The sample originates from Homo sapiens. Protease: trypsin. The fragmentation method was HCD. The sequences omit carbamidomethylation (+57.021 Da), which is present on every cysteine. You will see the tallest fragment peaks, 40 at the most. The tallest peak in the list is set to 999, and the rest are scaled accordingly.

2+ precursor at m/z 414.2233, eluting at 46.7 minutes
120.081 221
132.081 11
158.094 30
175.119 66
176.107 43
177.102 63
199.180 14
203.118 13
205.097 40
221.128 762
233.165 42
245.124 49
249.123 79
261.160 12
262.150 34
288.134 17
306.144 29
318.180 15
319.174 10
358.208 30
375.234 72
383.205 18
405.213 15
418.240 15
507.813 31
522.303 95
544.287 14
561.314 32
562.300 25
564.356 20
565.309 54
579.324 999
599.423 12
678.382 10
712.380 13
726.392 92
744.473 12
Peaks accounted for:
y1 +R	175.119
y2 +S	262.150
y3 +L	375.234
y4 +F	522.303
y5 +G	579.324
y6 +F	726.392
b2 +TF	249.123
b3 +G	306.144
y1-NH3	158.094
y2-NH3	245.124
y3-NH3	358.208
y5-H2O	561.314
y5-NH3	562.300
b3-H2O	288.134
a2	221.128
precursor-H2O 2+	405.213
int FG-CO	177.102
int FG	205.097
int FL-CO	233.165
int FL	261.160
int GFL	318.180
immonium F	120.081
Leading candidate: TFGFLSR (high)
Calculated monoisotopic mass: 826.4337 Da
Error: -2.0 ppm
Bond coverage: 6 of 6
Neutral mass: 826.432 Da